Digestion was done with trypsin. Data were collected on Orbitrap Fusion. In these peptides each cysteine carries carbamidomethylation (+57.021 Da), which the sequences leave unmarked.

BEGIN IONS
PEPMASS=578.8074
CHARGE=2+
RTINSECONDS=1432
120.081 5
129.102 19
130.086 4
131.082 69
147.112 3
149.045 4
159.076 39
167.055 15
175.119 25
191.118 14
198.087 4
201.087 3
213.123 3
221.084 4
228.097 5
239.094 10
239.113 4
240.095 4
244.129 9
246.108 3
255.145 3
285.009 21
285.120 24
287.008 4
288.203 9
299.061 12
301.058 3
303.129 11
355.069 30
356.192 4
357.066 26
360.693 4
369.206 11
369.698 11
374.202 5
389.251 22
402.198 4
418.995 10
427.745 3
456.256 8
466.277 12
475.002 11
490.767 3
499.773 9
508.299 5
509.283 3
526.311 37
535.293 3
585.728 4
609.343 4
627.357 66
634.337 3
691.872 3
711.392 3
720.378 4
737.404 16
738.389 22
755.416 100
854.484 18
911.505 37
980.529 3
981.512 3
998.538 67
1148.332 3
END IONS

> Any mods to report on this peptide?
None.

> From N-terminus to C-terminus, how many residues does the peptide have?
11 residues in total.

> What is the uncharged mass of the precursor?
Using (m/z − 1.00728) × 2, the mass is 1155.600 Da.

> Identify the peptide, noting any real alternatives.
SASGVQTHTLR
Match confidence: 99%

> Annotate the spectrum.
y1 +R = 175.119 | y2 +L = 288.203 | y3 +T = 389.251 | y4 +H = 526.311 | y5 +T = 627.357 | y6 +Q = 755.416 | y7 +V = 854.484 | y7^2 = 427.745 | y8 +G = 911.505 | y8^2 = 456.256 | y9 +S = 998.538 | y9^2 = 499.773 | y10^2 +A = 535.293 | b2 +SA = 159.076 | b3 +S = 246.108 | b4 +G = 303.129 | b5 +V = 402.198 | y4-H2O = 508.299 | y4-NH3 = 509.283 | y5-H2O = 609.343 | y6-H2O = 737.404 | y6-NH3 = 738.389 | y6-H2O^2 = 369.206 | y6-NH3^2 = 369.698 | y9-H2O = 980.529 | y9-NH3 = 981.512 | y9-H2O^2 = 490.767 | b3-H2O = 228.097 | b4-H2O = 285.120 | a2 = 131.082 | a5 = 374.202 | int. TH = 239.113 | int. SGV = 244.129

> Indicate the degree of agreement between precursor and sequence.
The m/z calculates to 578.8071, so the error is +0.5 ppm.

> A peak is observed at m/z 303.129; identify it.
You are looking at b4 at m/z 303.129, which corresponds to the first 4 residues (SASG), charge 1+.